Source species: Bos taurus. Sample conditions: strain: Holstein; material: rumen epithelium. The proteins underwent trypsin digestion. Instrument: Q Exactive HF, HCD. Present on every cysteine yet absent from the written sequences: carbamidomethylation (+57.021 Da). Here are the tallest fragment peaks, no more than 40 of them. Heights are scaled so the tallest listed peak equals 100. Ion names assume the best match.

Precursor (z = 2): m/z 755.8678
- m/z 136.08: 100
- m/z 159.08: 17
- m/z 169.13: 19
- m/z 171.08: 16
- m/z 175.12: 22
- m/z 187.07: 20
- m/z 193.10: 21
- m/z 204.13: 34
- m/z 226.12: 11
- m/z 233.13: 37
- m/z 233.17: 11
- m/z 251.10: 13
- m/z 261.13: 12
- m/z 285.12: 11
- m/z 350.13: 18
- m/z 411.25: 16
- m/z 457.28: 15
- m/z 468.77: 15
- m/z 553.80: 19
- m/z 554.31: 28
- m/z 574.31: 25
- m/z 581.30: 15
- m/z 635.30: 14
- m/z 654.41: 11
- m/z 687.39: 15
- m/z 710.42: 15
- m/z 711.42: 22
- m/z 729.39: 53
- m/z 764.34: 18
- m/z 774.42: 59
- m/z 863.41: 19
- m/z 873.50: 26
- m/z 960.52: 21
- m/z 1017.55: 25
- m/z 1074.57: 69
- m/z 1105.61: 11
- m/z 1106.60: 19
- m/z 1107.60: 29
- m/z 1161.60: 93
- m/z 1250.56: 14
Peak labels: 136.08 -> Imm-Y; 1161.60 -> y11; 1074.57 -> y10; 774.42 -> y6; 873.50 -> y7; 1017.55 -> y9; 574.31 -> y4; 175.12 -> y1; 960.52 -> y8; 187.07 -> b2; 350.13 -> b3; 159.08 -> a2; 411.25 -> y3; 687.39 -> y5; 581.30 -> y11^2+; 251.10 -> internal YS
Sequence: DAYSGGSVSLYHVR (99%)
Formula: C66H99N19O22 | Precursor mass error: -0.1 ppm | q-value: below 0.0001 | Source protein: Proteasome subunit beta type-5 (PSMB5, Q32KL2) | Organism: Bos taurus | Precursor neutral mass: 1509.721 Da | Order taken from the database: D1-A2, H12-V13